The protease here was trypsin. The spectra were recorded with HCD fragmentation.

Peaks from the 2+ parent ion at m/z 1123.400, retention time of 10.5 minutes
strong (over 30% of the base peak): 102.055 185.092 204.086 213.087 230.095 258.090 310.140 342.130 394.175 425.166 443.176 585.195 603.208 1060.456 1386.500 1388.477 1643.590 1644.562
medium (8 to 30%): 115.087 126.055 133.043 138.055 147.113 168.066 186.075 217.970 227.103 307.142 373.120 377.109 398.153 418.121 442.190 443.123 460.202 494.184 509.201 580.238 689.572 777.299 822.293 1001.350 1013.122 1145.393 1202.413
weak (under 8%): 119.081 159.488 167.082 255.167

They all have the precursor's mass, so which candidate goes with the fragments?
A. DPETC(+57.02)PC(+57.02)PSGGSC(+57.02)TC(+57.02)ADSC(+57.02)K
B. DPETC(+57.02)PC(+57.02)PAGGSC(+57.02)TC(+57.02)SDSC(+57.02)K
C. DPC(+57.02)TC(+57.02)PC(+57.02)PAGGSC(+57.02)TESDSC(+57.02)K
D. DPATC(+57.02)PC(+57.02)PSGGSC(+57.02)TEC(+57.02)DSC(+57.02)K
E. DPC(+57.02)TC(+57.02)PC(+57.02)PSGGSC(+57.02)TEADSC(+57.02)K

(A)

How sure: confident
Marked peaks:
ion	m/z
immonium E	102.055
immonium C(cam)	133.043
y1	147.113
a2	185.092
b2	213.087
int PE	227.103
int C(+57.02)P-CO	230.095
int C(+57.02)P	258.090
y2	307.142
b3	342.130
y3	394.175
int C(+57.02)PC(+57.02)	418.121
b4-H2O	425.166
b4	443.176
y4	509.201
y5	580.238
b5-H2O	585.195
b5	603.208
y15++	822.293
y8	1001.350
y10	1145.393
y11	1202.413
y13	1386.500
y15	1643.590